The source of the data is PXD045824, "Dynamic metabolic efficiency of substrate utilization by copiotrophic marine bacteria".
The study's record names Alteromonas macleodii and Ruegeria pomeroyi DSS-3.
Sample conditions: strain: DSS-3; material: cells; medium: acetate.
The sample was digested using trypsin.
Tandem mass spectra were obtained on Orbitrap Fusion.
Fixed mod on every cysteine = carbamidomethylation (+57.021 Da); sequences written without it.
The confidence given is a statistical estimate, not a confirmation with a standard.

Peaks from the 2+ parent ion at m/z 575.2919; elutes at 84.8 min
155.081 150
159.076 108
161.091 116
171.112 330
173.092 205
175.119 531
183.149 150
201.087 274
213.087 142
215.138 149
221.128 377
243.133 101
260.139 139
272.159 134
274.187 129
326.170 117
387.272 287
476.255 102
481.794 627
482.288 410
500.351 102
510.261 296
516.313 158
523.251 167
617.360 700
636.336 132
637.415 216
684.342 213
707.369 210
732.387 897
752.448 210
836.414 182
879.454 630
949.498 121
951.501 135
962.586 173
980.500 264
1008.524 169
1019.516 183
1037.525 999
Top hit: AEIEALGGFDK (fairly high)
Modifications: none; Formula: C51H80N12O18; Theoretical neutral mass: 1148.5714 Da; Matched intensity: 12%; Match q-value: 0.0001; Precursor neutral mass: 1148.569 Da
Annotated peaks: 201.087 (b(2)); 707.369 (y(7)); 173.092 (a(2)); 836.414 (y(8)); 523.251 (y(5)); 636.336 (y(6)); 949.498 (y(9))
Probable co-eluting peptide: IGTFDTELVR (2+, m/z 575.81): 171.112 (b(2)); 175.119 (y(1)); 272.159 (b(3)); 274.187 (y(2)); 387.272 (y(3)); 516.313 (y(4)); 617.360 (y(5)); 732.387 (y(6)); 879.454 (y(7)); 980.500 (y(8)); 1037.525 (y(9))